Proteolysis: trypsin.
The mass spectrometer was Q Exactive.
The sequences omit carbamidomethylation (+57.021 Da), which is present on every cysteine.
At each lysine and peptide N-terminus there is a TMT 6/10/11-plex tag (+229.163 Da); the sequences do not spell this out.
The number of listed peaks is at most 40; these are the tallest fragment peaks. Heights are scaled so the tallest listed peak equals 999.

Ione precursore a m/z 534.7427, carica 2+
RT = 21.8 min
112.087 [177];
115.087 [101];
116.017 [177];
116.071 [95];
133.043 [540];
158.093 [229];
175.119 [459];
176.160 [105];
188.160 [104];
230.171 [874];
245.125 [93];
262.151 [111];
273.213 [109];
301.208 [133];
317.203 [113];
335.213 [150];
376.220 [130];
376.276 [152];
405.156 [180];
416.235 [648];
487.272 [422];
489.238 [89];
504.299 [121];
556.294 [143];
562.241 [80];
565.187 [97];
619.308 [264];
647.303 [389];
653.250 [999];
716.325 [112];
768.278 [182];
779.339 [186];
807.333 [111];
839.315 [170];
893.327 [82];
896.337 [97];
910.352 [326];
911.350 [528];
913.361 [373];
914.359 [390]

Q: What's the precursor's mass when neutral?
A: Computed: 1067.471 Da. Method: (m/z − 1.00728) × 2.

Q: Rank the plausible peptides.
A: ADACCSR (confident, 99%)

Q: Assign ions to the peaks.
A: 175.119 y1, 262.151 y2, 653.250 y5, 768.278 y6, 301.208 b1, 416.235 b2, 487.272 b3, 647.303 b4, 807.333 b5, 158.093 y1-NH3, 245.125 y2-NH3, 405.156 y3-NH3, 565.187 y4-NH3, 273.213 a1, 619.308 a4, 779.339 a5, 112.087 Imm-R-NH3, 133.043 Imm-C(cam), 230.171 whole tag

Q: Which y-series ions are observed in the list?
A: y1, y2, y5 and y6.